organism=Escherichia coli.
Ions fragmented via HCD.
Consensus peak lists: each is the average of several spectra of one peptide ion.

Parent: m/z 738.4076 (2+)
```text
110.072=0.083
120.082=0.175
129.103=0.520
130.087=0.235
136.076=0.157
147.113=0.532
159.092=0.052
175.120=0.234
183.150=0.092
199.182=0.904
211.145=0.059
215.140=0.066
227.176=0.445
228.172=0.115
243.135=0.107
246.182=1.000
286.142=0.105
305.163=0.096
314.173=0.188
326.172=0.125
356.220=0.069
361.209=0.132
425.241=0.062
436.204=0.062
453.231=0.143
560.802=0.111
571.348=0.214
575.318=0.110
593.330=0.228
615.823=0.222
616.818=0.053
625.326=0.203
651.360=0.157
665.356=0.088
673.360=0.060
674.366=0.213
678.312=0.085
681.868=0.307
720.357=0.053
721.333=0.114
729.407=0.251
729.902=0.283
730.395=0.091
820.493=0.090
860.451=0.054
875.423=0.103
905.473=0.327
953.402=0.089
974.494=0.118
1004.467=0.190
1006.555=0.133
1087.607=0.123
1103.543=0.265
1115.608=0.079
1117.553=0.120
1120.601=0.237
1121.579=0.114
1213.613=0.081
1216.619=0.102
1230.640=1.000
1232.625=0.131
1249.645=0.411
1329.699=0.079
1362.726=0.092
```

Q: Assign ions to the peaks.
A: y1 at 147.113, y2 at 246.182, y3 at 361.209, y5 at 571.348, y9 at 1006.555, y10 at 1120.601, y10++ at 560.802, y11 at 1249.645, y11++ at 625.326, y12 at 1362.726, y12++ at 681.868, b2 at 227.176, b3 at 356.220, b6 at 678.312, b8 at 905.473, b10 at 1115.608, b11 at 1230.640, b11++ at 615.823, b12 at 1329.699, b12++ at 665.356, y1-H2O at 129.103, y1-NH3 at 130.087, y2-H2O at 228.172, y11-NH3 at 1232.625, y11-NH3++ at 616.818, y12-NH3++ at 673.360, b11-NH3 at 1213.613, a2 at 199.182, a10 at 1087.607, precursor-H2O++ at 729.407, precursor-NH3++ at 729.902, int PL-CO at 183.150, int PL at 211.145, int LE-CO at 215.140, int LE at 243.135, int PLD at 326.172, int PLDV at 425.241, precursor-NH3++ isotope at 730.395

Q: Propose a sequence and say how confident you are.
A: ILENGEVKPLDVK with a sodium ion in place of a proton (+21.982 Da); the site is not settled - high, 99%

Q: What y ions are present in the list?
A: y1, y2, y3, y5, y9, y10, y11 and y12.

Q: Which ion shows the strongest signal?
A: Ion y2 is the peak at m/z 246.182: the last 2 residues (VK), charge 1+.

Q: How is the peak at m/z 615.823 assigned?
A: Peak at m/z 615.823, assigned b11++: the first 11 residues (ILENGEVKPLD), charge 2+.